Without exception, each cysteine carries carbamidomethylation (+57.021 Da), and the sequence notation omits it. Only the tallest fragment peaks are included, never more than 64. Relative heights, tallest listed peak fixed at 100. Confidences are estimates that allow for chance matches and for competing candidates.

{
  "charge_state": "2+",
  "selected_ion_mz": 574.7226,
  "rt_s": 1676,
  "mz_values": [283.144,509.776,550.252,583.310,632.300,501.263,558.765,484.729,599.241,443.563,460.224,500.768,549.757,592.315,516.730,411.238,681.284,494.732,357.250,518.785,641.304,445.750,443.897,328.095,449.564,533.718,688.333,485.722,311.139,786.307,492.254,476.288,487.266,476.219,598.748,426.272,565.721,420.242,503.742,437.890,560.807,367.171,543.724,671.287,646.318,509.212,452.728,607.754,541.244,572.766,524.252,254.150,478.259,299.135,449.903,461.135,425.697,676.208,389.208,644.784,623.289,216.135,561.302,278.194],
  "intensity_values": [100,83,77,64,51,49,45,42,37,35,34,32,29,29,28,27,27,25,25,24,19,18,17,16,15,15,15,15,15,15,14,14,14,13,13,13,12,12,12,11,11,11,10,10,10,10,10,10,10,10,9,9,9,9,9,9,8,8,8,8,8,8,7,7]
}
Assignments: 357.250: y3 +PIK; 524.252: y4 +S(+79.97); 671.287: y5 +M(+15.99); 786.307: y6 +D; 426.272: y4-H3PO4; 688.333: y6-H3PO4; 299.135: b3-CH4SO; 461.135: b4-NH3; 565.721: precursor-H2O²⁺
Possible identities: {"QSM(+15.99)DM(+15.99)S(+79.97)PIK": "90%"}
PTMs: oxidation on M3, oxidation on M5 and phosphorylation on S6; Calculated mass: 1147.4291 Da; Share of listed intensity explained: 9%; Bond coverage: 4 of 8; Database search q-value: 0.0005; Protein match: ATP-dependent RNA helicase DHX8 (DHX8, Q14562); Organism: Homo sapiens; Order not fixed by the main ion series: Q1-M3, P7-K9

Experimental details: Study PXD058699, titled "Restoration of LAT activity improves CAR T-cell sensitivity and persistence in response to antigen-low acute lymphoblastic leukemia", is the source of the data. The sample was sourced from Homo sapiens. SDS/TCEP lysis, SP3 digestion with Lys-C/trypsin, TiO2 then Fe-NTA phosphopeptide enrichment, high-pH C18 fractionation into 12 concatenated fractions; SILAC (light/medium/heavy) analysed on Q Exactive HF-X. Experimental condition: strain: Jurkat (CD22BBz CAR clone) co-incubated with NALM6; material: cells; time: 15 min co-incubation; extract: phosphopeptides (TiO2 and Fe-NTA enrichment); fraction: high pH fraction 6. Proteins were cut into peptides with trypsin. Note that the data were acquired on Q Exactive HF-X with HCD fragmentation.